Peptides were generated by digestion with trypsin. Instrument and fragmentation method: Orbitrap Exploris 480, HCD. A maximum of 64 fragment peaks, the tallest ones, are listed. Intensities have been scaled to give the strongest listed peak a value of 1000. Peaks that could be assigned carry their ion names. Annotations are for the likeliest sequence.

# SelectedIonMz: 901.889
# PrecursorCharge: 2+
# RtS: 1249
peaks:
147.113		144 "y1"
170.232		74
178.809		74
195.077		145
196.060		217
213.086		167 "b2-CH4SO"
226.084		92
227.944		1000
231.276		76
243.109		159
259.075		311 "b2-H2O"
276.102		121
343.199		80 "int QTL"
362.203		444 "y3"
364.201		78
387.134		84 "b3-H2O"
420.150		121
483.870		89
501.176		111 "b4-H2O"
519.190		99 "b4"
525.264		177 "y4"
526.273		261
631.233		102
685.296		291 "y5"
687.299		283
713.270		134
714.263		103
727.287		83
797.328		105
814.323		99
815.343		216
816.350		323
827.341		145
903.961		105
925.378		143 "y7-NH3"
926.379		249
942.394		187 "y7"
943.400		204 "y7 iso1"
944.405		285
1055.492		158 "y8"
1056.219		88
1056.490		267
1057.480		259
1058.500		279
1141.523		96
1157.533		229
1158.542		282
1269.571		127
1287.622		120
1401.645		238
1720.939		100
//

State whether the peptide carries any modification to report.
Yes; oxidation on M2 and carbamidomethylation on C10.

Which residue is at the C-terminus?
K, that is, lysine.

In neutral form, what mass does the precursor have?
Mass (neutral) 1801.763 Da, computed as (m/z − 1.00728) × 2.

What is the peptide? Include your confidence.
* EM(ox)QNQTLQEC(cam)YSQK [confident, 99%]